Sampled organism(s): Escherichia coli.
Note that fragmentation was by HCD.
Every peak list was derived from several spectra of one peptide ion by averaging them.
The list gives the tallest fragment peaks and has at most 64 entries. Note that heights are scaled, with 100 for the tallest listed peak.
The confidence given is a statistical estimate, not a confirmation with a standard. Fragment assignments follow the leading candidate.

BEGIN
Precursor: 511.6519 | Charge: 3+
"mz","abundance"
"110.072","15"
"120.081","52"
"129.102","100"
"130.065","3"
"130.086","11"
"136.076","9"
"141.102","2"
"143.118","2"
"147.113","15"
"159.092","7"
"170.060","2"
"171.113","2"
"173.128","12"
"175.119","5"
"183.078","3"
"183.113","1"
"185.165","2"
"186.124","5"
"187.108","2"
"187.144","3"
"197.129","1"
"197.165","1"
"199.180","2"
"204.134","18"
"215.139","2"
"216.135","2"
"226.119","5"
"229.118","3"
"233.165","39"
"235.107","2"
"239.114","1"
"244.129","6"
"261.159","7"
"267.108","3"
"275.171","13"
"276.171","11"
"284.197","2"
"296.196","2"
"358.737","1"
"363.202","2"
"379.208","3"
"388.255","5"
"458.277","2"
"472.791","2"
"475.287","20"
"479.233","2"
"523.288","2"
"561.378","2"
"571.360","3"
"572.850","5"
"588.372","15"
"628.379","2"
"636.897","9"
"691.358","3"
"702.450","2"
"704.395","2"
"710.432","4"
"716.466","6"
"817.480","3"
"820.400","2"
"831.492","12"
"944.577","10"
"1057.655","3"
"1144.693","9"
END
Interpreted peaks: 129.10 (y1-H2O+), 120.08 (F immonium), 233.17 (a2+), 475.29 (y5+), 204.13 (y2+), 588.37 (y6+), 147.11 (y1+), 275.17 (y3+), 831.49 (y8+), 130.09 (y1-NH3+), 276.17 (internal-FK), 944.58 (y9+), 636.90 (y12++), 1144.69 (y11+), 261.16 (b2+), 244.13 (internal-DK), 716.47 (y7+), 186.12 (b3-H2O++), 388.26 (y4+), 572.85 (y11++), 710.43 (y13++), 817.48 (b7+), 1057.66 (y10+), 571.36 (b5-H2O+), 229.12 (internal-ID), 216.14 (internal-KS), 458.28 (b4-H2O+), 702.45 (b6+), 187.11 (y2-NH3+), 628.38 (y12-NH3++), 472.79 (y9++), 363.20 (internal-FKS), 358.74 (y7++)
Call: LFKSIIDKLSLAGK [99%]
PTMs: none
Molecular formula: C72H125N17O19
Protein match: Bacterial non-heme ferritin (ftnA, P0A998)
Protein positions: 133-146
Residues the ladder does not order: none